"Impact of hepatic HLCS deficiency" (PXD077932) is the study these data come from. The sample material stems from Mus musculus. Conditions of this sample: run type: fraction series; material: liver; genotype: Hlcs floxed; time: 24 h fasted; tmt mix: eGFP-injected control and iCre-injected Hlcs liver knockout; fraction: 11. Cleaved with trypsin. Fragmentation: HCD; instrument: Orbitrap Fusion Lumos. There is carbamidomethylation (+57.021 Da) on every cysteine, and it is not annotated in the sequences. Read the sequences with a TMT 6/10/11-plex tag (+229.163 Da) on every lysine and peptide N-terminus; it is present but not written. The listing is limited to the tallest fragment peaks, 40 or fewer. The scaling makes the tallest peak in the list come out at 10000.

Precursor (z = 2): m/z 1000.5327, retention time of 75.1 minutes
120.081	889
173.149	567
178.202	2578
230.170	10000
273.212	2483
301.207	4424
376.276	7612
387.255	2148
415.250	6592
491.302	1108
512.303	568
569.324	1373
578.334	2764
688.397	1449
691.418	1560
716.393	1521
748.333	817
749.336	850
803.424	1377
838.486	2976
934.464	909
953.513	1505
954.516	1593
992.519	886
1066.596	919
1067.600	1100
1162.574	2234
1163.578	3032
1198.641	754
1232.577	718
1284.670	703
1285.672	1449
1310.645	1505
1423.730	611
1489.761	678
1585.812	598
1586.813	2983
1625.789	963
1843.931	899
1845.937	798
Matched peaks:
  376.276 y1 +K
  491.302 y2 +D
  578.334 y3 +S
  691.418 y4 +L
  838.486 y5 +F
  953.513 y6 +D
  1066.596 y7 +L
  1284.670 y9 +SM
  1585.812 y12 +PGF
  301.207 b1 +A
  415.250 b2 +N
  512.303 b3 +P
  569.324 b4 +G
  716.393 b5 +F
  803.424 b6 +S
  934.464 b7 +M
  1162.574 b9 +LD
  273.212 a1
  387.255 a2
  688.397 a5
  120.081 F immonium
  230.170 cleaved tag
  954.516 y6 isotope
  1067.600 y7 isotope
  1163.578 b9 isotope
What it could be:
1. ANPGFSMLDFLSDK [99%]
PTMs: only the fixed ones; Calculated monoisotopic mass: 1999.0490 Da; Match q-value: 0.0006; Protein match: Adipocyte plasma membrane-associated protein (Apmap, Q9D7N9); Species: Mus musculus; Precursor neutral mass: 1999.051 Da; Residues the ladder does not order: none